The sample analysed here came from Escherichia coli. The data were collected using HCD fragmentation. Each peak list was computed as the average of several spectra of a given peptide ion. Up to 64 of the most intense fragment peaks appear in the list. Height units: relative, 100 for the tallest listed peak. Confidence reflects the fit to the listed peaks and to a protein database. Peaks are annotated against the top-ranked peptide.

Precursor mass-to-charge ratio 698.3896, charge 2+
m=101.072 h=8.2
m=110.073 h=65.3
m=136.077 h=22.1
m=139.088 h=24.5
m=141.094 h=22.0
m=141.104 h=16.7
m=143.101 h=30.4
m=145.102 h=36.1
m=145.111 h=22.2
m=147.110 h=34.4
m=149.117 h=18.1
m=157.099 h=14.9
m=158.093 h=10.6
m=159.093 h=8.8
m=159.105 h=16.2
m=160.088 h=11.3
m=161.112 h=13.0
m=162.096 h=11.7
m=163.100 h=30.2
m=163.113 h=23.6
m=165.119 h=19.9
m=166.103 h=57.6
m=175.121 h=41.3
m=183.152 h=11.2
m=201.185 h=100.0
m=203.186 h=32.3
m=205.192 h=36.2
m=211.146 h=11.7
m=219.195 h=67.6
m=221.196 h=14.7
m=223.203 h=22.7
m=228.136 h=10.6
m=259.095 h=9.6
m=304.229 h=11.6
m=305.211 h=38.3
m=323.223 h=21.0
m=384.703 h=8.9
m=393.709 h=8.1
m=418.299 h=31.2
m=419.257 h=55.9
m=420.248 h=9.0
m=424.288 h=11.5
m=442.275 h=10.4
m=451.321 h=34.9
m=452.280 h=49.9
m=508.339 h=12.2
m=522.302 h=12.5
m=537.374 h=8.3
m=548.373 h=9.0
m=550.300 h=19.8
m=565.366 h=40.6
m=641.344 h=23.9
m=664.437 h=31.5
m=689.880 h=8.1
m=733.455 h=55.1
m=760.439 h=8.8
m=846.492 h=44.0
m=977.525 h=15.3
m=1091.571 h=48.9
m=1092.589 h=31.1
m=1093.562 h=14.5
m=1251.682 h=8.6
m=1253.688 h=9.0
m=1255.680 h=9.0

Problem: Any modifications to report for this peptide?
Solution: Yes, namely an iTRAQ 8-plex tag on the N-terminus.

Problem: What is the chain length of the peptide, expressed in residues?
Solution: Length: 9 residues.

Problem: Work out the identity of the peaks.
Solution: b1 at 419.257, y7 at 846.492, y1 at 175.121, cleaved tag at 305.211, immonium Y at 136.077, b2 at 550.300, y8 at 977.525, a2 at 522.302, y1-NH3 at 158.093, b4 at 760.439, parent-NH3 2+ at 689.880

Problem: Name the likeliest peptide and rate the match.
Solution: [+304.2054]-NMPILYNAR
How sure: firm, 99%

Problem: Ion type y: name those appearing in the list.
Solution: y1, y7 and y8.

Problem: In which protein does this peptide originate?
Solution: Glyoxylate/hydroxypyruvate reductase B (ghrB, P37666), residues 169 to 177.

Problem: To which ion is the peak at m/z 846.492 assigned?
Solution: The peak at m/z 846.492 is the ion y7, which here means the last 7 residues (PILYNAR), charge 1+.